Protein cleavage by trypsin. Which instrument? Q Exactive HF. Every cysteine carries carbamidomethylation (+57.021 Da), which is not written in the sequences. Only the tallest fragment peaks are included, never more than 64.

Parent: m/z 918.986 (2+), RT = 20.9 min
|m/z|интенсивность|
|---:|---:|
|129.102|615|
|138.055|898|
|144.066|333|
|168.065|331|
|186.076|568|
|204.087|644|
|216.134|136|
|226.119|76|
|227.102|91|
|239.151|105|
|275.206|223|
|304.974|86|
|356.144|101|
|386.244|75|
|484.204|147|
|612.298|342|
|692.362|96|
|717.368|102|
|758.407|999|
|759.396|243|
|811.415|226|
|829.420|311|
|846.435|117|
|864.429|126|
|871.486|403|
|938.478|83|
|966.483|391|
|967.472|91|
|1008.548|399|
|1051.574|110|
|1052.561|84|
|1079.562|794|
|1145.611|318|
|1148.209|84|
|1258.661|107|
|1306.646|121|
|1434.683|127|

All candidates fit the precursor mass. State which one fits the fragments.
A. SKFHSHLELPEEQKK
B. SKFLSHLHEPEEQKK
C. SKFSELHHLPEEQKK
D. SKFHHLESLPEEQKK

Answer: C (SKFSELHHLPEEQKK). b and y ion matches: 8 for A, 6 for B, 12 for C and 8 for D.

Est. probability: 0.98
Identified fragments: 129.102 y1-H2O, 216.134 b2, 227.102 int. PE, 275.206 y2, 356.144 int. PEE, 386.244 y3-NH3, 484.204 int. PEEQ, 612.298 int. PEEQK, 692.362 b6, 758.407 y6, 811.415 y13^2, 829.420 b7, 871.486 y7, 938.478 a8, 966.483 b8, 1008.548 y8, 1051.574 a9, 1079.562 b9, 1145.611 y9, 1434.683 b12